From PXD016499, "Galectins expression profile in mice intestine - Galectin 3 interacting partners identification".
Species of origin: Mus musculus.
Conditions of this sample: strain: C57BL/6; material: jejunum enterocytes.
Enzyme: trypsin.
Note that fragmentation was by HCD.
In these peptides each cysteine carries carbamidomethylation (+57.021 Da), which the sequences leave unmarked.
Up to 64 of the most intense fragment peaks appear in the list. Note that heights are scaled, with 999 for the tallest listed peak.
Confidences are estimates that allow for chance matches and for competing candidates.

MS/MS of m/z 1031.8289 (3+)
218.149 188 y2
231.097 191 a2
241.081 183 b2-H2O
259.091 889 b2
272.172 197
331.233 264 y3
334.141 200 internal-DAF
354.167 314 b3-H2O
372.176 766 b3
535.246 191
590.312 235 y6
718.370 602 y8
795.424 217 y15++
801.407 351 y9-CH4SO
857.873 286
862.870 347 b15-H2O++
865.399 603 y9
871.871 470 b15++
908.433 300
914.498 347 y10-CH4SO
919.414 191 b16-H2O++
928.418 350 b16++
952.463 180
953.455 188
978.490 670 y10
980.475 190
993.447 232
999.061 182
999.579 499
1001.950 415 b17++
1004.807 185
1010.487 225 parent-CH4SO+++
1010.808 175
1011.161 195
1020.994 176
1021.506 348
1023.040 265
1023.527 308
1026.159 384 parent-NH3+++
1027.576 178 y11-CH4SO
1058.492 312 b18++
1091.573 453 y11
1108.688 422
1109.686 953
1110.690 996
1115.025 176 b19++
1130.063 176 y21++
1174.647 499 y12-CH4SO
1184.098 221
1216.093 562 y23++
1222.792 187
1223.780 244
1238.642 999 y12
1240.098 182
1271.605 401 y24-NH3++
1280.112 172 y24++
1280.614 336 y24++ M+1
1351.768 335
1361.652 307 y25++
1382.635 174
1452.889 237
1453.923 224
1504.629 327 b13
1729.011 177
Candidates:
* EELYQGDAFHQADTHIFIIM[Oxidation]GASGDLAK, confident
Calculated monoisotopic mass: 3092.4550 Da
Error: +3.2 ppm
Source protein: Glucose-6-phosphate 1-dehydrogenase X (G6pdx, Q00612)
Position in protein: 18-45
Taxon: Mus musculus
Observed mass: 3092.465 Da
Residues the ladder does not order: G6-D7, A8-D13, T14-H15, G21-A22, S23-D25, A27-K28